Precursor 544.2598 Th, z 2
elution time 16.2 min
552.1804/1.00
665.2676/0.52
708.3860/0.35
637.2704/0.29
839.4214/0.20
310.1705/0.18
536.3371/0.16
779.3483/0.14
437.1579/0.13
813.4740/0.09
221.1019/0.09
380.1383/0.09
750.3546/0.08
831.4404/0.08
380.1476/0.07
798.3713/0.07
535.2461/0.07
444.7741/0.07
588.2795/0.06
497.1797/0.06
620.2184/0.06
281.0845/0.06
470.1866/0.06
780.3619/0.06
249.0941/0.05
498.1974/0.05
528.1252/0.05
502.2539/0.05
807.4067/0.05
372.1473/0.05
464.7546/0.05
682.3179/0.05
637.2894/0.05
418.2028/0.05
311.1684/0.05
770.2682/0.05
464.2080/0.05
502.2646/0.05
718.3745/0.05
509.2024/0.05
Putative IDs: {"(pyro)-EHMGDILYK": "likely"}
Peak identities: 552.1804 = b5, 665.2676 = b6, 708.3860 = y6, 637.2704 = a6, 839.4214 = y7, 310.1705 = y2, 536.3371 = y4, 437.1579 = b4, 221.1019 = a2, 380.1383 = b3, 535.2461 = precursor-H2O++, 249.0941 = b2

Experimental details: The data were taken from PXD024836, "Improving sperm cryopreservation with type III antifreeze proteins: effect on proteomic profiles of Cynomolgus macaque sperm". Sample conditions: organism: Macaca fascicularis; material: sperm. Enzyme: trypsin. The instrument was timsTOF Pro.